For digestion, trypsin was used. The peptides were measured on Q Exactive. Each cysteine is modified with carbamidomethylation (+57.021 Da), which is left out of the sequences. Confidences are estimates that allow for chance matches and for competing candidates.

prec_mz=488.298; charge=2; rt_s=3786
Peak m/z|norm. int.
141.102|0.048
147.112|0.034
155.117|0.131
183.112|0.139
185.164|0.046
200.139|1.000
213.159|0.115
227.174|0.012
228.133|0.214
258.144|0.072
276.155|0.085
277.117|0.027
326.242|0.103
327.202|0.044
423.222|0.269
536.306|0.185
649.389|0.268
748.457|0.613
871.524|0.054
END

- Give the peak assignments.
  147.11: y1, 185.16: internal-IV-28, 200.14: a2, 213.16: internal-IV, 227.17: internal-IL, 228.13: b2, 258.14: y2-18, 276.16: y2, 277.12: internal-FE, 326.24: internal-IVI, 327.20: b3, 423.22: y3, 536.31: y4, 649.39: y5, 748.46: y6

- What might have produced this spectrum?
  NIVILFEK, almost certain, 99%

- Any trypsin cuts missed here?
  Missed cleavages: none.

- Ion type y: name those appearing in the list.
  y1, y2, y3, y4, y5 and y6.

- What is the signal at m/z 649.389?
  m/z 649.389 represents y5, namely the last 5 residues (ILFEK), charge 1+.